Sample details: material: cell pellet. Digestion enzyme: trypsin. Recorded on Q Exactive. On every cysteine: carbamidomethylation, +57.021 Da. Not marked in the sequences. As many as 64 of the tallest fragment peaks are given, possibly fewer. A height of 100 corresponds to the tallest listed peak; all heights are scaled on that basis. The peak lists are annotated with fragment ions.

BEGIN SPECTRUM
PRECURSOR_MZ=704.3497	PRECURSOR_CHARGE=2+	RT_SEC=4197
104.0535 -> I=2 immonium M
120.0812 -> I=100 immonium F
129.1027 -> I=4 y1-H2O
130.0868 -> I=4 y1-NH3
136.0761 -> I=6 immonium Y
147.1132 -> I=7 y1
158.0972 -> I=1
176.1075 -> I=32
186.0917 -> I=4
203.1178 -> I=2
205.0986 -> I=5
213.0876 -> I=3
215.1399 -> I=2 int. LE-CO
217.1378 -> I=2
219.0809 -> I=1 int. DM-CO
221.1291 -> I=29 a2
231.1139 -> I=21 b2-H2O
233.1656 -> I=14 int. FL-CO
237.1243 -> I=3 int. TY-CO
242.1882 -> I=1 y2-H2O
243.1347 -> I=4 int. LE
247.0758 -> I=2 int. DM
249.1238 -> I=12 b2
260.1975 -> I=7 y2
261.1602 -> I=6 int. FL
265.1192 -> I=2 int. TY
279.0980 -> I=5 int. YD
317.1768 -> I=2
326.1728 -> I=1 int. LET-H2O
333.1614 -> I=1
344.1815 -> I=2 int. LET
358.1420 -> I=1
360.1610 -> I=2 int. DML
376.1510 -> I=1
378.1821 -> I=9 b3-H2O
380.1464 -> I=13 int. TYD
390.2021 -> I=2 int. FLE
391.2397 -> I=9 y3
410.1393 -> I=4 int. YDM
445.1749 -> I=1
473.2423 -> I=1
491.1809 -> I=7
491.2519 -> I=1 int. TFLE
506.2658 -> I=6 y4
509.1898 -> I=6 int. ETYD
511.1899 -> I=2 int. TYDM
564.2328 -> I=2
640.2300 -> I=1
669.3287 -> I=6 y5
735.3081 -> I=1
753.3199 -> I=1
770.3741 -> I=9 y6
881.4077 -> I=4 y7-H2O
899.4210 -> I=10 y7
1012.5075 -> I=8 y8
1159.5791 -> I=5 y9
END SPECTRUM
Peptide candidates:
- FTFLETYDMLK - high, 99%
Mods: none
Formula: C67H98N12O19S
Calculated monoisotopic mass: 1406.6792 Da
Precursor error: +4.0 ppm
Share of listed intensity explained: 82%
Order not shown by the fragments: F1-T2